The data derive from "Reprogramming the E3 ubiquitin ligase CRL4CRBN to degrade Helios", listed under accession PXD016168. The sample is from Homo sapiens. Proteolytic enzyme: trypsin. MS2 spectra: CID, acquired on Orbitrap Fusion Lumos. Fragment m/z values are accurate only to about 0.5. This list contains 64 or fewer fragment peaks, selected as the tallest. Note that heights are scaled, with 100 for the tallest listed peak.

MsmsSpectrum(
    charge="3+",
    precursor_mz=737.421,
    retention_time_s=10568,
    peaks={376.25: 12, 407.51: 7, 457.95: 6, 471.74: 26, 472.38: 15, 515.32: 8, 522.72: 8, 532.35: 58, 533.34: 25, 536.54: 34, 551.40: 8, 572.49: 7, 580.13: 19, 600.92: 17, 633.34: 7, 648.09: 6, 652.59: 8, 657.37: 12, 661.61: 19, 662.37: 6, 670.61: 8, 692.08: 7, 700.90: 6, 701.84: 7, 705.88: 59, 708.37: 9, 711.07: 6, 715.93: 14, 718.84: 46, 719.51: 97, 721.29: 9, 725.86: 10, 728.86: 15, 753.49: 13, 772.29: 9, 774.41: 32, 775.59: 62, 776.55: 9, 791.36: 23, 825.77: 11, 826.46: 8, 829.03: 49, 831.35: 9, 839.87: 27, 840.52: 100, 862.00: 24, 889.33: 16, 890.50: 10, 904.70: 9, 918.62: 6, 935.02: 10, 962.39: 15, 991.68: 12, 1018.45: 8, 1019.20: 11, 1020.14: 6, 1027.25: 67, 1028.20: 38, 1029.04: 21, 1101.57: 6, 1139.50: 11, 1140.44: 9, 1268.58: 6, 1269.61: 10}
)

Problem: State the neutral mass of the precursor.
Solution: Multiplying (m/z − 1.00728) by 3 gives a neutral mass of 2209.241 Da.

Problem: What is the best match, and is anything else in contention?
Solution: (tmt)-LK(tmt)LEESYDLEPFLR (99%)

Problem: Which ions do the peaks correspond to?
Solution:
407.51,b3^2
471.74,b4^2
515.32,y4-NH3
532.35,y4
533.34,y4 13C
536.54,b5^2
580.13,b6^2
652.59,b7-H2O^2
661.61,b7^2 or y5
718.84,b8^2
774.41,y6
775.59,b9^2
839.87,b10^2
889.33,y7
890.50,y7 13C
962.39,b12^2
1018.45,b13^2
1139.50,y9
1140.44,y9 13C
1268.58,y10

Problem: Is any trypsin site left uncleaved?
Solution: 1 altogether: after K2.

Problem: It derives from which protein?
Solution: Serpin B8 (SERPINB8, P50452), residues 271 to 284.

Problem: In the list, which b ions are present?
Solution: b3, b4, b5, b6, b8, b9, b10, b12 and b13.